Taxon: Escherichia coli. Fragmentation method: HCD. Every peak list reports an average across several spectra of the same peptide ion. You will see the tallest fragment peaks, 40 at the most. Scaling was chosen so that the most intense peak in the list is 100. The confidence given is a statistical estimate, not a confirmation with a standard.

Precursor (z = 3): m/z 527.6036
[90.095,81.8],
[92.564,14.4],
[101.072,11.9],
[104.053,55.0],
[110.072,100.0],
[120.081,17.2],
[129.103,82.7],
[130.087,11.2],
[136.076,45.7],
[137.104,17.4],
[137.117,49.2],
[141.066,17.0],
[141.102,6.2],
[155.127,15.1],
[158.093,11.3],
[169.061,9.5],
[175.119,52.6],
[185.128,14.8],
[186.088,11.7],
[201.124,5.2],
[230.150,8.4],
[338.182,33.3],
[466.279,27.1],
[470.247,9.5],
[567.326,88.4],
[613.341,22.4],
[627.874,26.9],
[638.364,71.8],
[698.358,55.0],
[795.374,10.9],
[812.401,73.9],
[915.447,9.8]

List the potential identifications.
ANQRLDNMATKYR (0.99)

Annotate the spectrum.
immonium Q 101.072, immonium M 104.053, immonium Y 136.076, a2 158.093, b2-NH3 169.061, y1 175.119, b2 186.088, internal TK 230.150, y2 338.182, y3 466.279, b4 470.247, y4 567.326, y5 638.364, b6 698.358, b7-NH3 795.374, b7 812.401

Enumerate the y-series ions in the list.
y1, y2, y3, y4 and y5.

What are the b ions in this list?
b2, b4, b6 and b7.

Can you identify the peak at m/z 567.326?
Ion y4 is the peak at m/z 567.326: the last 4 residues (TKYR), charge 1+.

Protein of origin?
Major outer membrane lipoprotein Lpp (lpp, P69776), residues 65 to 77.